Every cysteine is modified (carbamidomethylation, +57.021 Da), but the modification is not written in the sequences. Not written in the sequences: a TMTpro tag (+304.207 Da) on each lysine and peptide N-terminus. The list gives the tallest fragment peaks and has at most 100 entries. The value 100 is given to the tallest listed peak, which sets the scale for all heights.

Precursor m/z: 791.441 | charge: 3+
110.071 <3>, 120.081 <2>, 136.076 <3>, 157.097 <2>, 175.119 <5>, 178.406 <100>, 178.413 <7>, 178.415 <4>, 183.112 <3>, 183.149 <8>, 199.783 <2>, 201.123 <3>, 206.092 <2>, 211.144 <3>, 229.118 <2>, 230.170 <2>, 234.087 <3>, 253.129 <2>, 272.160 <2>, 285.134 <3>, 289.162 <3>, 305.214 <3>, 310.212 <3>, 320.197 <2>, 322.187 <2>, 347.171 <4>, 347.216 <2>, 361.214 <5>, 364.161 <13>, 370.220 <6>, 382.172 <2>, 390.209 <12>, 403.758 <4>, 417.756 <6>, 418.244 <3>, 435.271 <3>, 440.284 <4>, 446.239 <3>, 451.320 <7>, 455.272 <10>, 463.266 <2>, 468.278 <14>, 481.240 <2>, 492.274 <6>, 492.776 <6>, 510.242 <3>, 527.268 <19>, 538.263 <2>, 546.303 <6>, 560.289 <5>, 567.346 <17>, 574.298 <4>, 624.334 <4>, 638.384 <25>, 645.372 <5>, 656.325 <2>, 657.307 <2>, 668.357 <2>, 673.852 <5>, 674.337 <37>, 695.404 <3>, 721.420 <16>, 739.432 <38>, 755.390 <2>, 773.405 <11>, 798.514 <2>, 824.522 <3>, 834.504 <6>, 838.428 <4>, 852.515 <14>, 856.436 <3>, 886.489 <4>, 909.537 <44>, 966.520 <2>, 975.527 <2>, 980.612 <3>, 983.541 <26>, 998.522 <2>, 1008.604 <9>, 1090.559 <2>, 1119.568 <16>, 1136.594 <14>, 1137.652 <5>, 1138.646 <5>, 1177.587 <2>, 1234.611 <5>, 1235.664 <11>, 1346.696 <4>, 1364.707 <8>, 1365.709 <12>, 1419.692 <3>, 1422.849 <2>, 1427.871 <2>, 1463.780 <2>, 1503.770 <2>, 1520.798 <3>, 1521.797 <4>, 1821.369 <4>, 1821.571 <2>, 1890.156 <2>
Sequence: YVATLGVEVH[+15.9949]PLVFHTNR
Estimated probability: 90%
Calculated mass: 2371.2973 Da; Matched intensity: 66%; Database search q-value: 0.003; Protein's organism: Homo sapiens; Precursor neutral mass: 2371.301 Da; Stretches of unproven order: none
Assignments: immonium H = 110.071; immonium F = 120.081; immonium Y = 136.076; internal-GV = 157.097; y1 = 175.119; internal-PL-28 = 183.149; internal-VE-28 = 201.123; internal-PL = 211.144; internal-VE = 229.118; internal-VH[+15.9949] = 253.129; internal-VAT = 272.160; internal-FH = 285.134; y2 = 289.162; whole tag = 305.214; internal-PLV = 310.212; internal-EVH[+15.9949]-18 = 364.161; internal-EVH[+15.9949] = 382.172; y3 = 390.209; a1 = 440.284; internal-VH[+15.9949]PL = 463.266; b1 = 468.278; internal-VEVH[+15.9949] = 481.240; y8(2+) = 492.274; y8(2+) iso1 = 492.776; y4-17 = 510.242; y4 = 527.268; y9-17(2+) = 560.289; b2 = 567.346; b3 = 638.384; y5-18 = 656.325; y5-17 = 657.307; y11-18(2+) = 673.852; y5 = 674.337; b4-18 = 721.420; b4 = 739.432; y6-18 = 755.390; y6 = 773.405; a5 = 824.522; b5-18 = 834.504; b5 = 852.515; y7 = 886.489; b6 = 909.537; y8-17 = 966.520; a7 = 980.612; y8 = 983.541; b7 = 1008.604; y9-17 = 1119.568; y9 = 1136.594; b8 = 1137.652; y10 = 1235.664; y11-18 = 1346.696; y11 = 1364.707; y11 iso1 = 1365.709; y12 = 1463.780; y13-17 = 1503.770; y13 = 1520.798; y13 iso1 = 1521.797

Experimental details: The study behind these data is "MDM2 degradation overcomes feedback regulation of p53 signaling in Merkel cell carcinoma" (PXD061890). organism=Homo sapiens. For digestion, trypsin was used. MS2 spectra: HCD, acquired on Orbitrap Fusion Lumos.